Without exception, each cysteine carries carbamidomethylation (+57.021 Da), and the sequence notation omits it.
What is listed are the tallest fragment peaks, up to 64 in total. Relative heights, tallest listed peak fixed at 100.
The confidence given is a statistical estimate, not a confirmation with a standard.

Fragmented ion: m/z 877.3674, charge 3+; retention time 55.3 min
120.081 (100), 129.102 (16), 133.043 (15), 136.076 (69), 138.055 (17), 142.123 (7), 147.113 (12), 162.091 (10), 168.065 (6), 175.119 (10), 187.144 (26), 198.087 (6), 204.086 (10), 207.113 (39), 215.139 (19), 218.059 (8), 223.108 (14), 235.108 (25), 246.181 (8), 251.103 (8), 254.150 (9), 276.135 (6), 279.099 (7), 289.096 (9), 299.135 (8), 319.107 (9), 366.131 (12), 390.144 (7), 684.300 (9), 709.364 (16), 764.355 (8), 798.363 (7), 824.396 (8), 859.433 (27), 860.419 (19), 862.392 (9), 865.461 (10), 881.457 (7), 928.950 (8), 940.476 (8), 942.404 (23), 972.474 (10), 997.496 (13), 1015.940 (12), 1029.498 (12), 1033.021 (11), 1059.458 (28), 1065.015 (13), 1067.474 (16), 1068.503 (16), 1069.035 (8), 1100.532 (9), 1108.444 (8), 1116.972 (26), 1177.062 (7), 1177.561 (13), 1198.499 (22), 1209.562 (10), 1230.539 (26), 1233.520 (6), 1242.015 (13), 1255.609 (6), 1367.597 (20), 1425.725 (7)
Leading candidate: FSYDSFCENLHYNEDEKNYR (confidence 99%)
Formula: C115H156N30O40S | Theoretical neutral mass: 2629.0816 Da | Explained intensity: 55% | Taxon: Dicentrarchus labrax | Order not shown by the fragments: E8-L10, N13-E14, E16-Y19
Identified fragments:
120.081 100 Imm-F
129.102 16 n/a
133.043 15 Imm-C(cam)
136.076 69 Imm-Y
138.055 17 n/a
142.123 7 n/a
147.113 12 n/a
162.091 10 n/a
168.065 6 n/a
175.119 10 y1
187.144 26 n/a
198.087 6 n/a
204.086 10 n/a
207.113 39 a2
215.139 19 n/a
218.059 8 n/a
223.108 14 int(SY-CO)
235.108 25 b2
246.181 8 n/a
251.103 8 int(SY)
254.150 9 n/a
276.135 6 n/a
279.099 7 int(YD)
289.096 9 n/a
299.135 8 n/a
319.107 9 n/a
366.131 12 int(SYD)
390.144 7 n/a
684.300 9 y10^2+
709.364 16 y5
764.355 8 n/a
798.363 7 n/a
824.396 8 y6
859.433 27 n/a
860.419 19 n/a
862.392 9 y13^2+
865.461 10 n/a
881.457 7 n/a
928.950 8 n/a
940.476 8 n/a
942.404 23 y14^2+
972.474 10 n/a
997.496 13 n/a
1015.940 12 y15^2+
1029.498 12 n/a
1033.021 11 n/a
1059.458 28 y16^2+
1065.015 13 n/a
1067.474 16 y8
1068.503 16 n/a
1069.035 8 n/a
1100.532 9 n/a
1108.444 8 y17-NH3^2+
1116.972 26 y17^2+
1177.062 7 n/a
1177.561 13 n/a
1198.499 22 y18^2+
1209.562 10 n/a
1230.539 26 y9
1233.520 6 n/a
1242.015 13 y19^2+
1255.609 6 n/a
1367.597 20 y10
1425.725 7 n/a

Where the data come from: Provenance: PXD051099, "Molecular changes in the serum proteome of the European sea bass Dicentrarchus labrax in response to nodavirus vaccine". Origin (species): Dicentrarchus labrax. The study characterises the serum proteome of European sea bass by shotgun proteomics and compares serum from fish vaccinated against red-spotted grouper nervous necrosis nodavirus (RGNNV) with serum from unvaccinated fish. Digestion protease: trypsin. Instrument | Orbitrap Exploris 480.